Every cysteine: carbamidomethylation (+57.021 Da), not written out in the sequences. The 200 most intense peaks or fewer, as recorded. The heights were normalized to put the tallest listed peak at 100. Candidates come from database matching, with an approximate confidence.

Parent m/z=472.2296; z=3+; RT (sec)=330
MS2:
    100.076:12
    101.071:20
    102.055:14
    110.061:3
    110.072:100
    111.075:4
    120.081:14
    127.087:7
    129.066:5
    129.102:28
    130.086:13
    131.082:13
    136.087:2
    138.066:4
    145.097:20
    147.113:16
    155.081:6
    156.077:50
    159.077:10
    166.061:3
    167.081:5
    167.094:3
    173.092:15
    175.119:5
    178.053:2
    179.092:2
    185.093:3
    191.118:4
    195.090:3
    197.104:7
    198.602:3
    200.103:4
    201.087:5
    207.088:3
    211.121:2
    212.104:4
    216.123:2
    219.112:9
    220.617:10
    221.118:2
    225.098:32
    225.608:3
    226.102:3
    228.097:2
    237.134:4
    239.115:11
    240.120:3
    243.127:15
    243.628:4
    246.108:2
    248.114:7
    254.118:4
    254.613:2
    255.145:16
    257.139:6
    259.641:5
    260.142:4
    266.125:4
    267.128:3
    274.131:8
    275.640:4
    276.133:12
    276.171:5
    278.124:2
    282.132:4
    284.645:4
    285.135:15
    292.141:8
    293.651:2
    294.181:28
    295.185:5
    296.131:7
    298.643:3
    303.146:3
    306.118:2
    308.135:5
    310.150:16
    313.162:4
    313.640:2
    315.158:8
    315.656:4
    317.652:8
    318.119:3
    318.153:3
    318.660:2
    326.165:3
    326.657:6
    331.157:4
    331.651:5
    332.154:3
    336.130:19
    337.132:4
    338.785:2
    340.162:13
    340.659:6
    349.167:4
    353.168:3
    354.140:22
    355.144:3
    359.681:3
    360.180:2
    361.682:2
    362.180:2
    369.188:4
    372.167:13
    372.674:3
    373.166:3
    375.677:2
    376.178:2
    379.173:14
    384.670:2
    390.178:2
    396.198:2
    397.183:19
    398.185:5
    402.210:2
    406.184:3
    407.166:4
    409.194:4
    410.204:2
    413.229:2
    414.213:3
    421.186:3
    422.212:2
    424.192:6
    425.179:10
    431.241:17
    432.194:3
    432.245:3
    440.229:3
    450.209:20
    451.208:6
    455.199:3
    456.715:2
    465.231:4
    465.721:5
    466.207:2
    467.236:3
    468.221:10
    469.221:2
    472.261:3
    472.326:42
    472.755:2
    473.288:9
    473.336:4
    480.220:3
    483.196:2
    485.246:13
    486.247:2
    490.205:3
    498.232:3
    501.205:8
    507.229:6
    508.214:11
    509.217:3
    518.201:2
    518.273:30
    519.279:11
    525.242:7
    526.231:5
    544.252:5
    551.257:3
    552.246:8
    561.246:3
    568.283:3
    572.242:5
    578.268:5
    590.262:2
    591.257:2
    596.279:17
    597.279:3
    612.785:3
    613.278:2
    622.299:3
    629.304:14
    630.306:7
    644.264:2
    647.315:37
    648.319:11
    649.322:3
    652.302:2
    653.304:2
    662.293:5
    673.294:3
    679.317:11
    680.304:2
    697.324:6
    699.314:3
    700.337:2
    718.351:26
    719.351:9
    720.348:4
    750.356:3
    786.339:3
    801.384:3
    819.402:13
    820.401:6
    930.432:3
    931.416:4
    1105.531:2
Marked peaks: y1+ +K = 147.113; y2+ +F = 294.181; y3+ +H = 431.241; y3++ = 216.123; y4+ +S = 518.273; y4++ = 259.641; y5+ +E = 647.315; y6+ +A = 718.351; y6++ = 359.681; y7+ +T = 819.402; y7++ = 410.204; y10+ +SAQ = 1105.531; b2+ +AT = 173.092; b3+ +H = 310.150; b4+ +S = 397.183; b5+ +A = 468.221; b6+ +Q = 596.279; b6++ = 298.643; b7+ +T = 697.324; b7++ = 349.167; y1-H2O+ = 129.102; y1-NH3+ = 130.086; y2-H2O+ = 276.171; y3-H2O+ = 413.229; y3-NH3+ = 414.213; y5-H2O+ = 629.304; y5-H2O++ = 315.158; y6-H2O+ = 700.337; y7-H2O+ = 801.384; y8-NH3+ = 930.432; y8-H2O++ = 465.231; y8-NH3++ = 465.721; y11-NH3++ = 613.278; b2-H2O+ = 155.081; b3-H2O+ = 292.141; b4-H2O+ = 379.173; b5-H2O+ = 450.209; b5-H2O++ = 225.608; b6-H2O+ = 578.268; b7-H2O+ = 679.317; b7-NH3+ = 680.304; b7-H2O++ = 340.162; b8-H2O+ = 750.356; b8-H2O++ = 375.677; b11-H2O++ = 552.246; a2+ = 145.097; a4+ = 369.188; a6+ = 568.283; int SA-CO = 131.082; int SA = 159.077; int HS-CO = 197.104; int AQ = 200.103; int AE = 201.087; int HS-H2O = 207.088; int TH-CO = 211.121; int HS = 225.098; int TH = 239.115; int HF-CO = 257.139; int HF = 285.135; int ESH-H2O = 336.130; int ESH = 354.140; int SHF = 372.167; int HSAQ = 424.192; int AESH = 425.179; immonium Q = 101.071; immonium E = 102.055; immonium H = 110.072; immonium F = 120.081; immonium H isotope = 111.075; int HS isotope = 226.102; int TH isotope = 240.120; y2+ isotope = 295.185; y5-H2O++ isotope = 315.656; int ESH-H2O isotope = 337.132; int ESH isotope = 355.144; y6++ isotope = 360.180; int SHF isotope = 373.166; b8-H2O++ isotope = 376.178; b4+ isotope = 398.185; y3+ isotope = 432.245; b5-H2O+ isotope = 451.208; b5+ isotope = 469.221; y4+ isotope = 519.279; b6+ isotope = 597.279; y5-H2O+ isotope = 630.306; y5+ isotope = 648.319; y5+ 2nd isotope = 649.322; y6+ isotope = 719.351; y7+ isotope = 820.401
Hits: {"ATHSAQTAESHFK": "firm, 99%"}
Modified residues: none | Calculated mass: 1413.6637 Da | Mass error: +2.3 ppm | Bond coverage: 11 of 12 | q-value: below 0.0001 | Protein: Cilia- and flagella-associated protein 206 (CHLRE_04g230340v5, A0A2K3DUY6) | Organism: Chlamydomonas reinhardtii | Precursor neutral mass: 1413.667 Da | Residues the ladder does not order: A1-T2

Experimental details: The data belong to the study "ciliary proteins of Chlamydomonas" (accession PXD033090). Species: Chlamydomonas reinhardtii. Conditions of this sample: strain: 21gr (CC-1690, mt+); genotype: wild type; material: cilia. Digestion was done with trypsin. MS instrument: Q Exactive HF | fragmentation: HCD.